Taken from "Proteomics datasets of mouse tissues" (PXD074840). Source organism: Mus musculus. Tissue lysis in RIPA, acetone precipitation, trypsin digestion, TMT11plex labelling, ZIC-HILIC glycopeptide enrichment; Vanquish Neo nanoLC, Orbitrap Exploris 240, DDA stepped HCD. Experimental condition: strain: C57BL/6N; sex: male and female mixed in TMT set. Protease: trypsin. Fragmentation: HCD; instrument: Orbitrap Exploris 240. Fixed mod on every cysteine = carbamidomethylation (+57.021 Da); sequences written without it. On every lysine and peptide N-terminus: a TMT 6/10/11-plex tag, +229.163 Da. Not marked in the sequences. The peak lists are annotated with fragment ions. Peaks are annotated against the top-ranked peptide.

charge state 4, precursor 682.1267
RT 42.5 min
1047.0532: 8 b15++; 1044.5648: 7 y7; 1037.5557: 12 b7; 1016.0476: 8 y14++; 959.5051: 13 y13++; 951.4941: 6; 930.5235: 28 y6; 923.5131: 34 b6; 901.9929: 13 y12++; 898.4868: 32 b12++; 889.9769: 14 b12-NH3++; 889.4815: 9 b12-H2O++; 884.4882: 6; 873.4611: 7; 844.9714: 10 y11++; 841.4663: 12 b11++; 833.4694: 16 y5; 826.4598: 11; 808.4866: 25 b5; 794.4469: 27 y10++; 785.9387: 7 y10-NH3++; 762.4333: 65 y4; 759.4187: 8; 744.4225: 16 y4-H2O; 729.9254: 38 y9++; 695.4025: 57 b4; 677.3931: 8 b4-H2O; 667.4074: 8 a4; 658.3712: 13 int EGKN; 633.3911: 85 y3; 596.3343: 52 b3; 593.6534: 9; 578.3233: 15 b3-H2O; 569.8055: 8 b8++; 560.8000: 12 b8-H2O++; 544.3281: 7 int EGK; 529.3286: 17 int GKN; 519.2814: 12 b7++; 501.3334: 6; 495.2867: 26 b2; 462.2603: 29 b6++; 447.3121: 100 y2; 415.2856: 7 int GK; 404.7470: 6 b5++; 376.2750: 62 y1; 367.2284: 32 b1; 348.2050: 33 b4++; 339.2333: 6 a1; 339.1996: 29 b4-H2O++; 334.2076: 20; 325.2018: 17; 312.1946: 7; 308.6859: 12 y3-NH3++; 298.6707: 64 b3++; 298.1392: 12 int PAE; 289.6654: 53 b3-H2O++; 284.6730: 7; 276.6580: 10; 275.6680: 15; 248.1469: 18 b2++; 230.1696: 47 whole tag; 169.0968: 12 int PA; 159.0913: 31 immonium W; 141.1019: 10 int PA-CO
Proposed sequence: HQTVLDNTEGKNPAEWAK
Conf.: 0.99
Mods: only the fixed ones; Elemental formula: C112[13C]12H196N29[15N]3O36; Theoretical neutral mass: 2724.4804 Da; Explained intensity: 91%